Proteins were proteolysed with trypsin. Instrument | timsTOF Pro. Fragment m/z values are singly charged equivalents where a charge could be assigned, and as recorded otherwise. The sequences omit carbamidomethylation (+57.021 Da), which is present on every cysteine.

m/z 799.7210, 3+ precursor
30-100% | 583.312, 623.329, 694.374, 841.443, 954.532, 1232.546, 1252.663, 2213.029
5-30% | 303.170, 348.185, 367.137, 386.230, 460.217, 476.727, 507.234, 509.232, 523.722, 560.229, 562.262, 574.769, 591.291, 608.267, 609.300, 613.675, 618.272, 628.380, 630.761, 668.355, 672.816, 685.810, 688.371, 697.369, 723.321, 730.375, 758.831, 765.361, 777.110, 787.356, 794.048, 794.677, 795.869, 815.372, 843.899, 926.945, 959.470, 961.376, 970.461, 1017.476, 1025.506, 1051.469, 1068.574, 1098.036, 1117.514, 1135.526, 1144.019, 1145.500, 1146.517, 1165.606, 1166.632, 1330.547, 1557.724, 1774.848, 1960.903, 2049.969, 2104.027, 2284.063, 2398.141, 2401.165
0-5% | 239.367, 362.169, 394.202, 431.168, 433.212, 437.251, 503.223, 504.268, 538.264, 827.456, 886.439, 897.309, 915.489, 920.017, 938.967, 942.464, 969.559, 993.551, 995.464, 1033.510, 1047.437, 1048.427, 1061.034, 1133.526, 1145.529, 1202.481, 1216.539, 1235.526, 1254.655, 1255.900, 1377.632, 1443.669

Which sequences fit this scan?
IAYCTADHNVSPNIFAWVYR
Confidence in the match: 0.99
Other candidates: n/a

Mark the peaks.
| m/z | ion |
|---|---|
| 841.443 | y6+ |
| 1232.546 | b11+ |
| 583.312 | y9++ |
| 2213.029 | y18+ |
| 954.532 | y7+ |
| 694.374 | y5+ |
| 623.329 | y4+ |
| 1252.663 | y10+ |
| 1165.606 | y9+ |
| 2284.063 | y19+ |
| 2049.969 | y17+ |
| 1145.500 | b10+ |
| 1117.514 | a10+ |
| 1774.848 | b16+ |
| 608.267 | b11-NH3++ |
| 1068.574 | y8+ |
| 523.722 | b9++ |
| 843.899 | b15-NH3++ |
| 1960.903 | b17+ |
| 794.048 | p-NH3+++ |
| 367.137 | internal DHN |
| 886.439 | y15-NH3++ |
| 1133.526 | y19-H2O++ |
| 437.251 | y3+ |

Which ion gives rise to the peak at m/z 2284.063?
Identity of m/z 2284.063: y19+ - the last 19 residues (AYCTADHNVSPNIFAWVYR), charge 1+.

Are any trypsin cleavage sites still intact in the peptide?
Missed sites: 0.

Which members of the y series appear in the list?
y3, y4, y5, y6, y7, y8, y9, y10, y17, y18 and y19.

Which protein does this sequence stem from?
PTB-containing, cubilin and LRP1-interacting protein (PID1, Q7Z2X4), residues 166 to 185.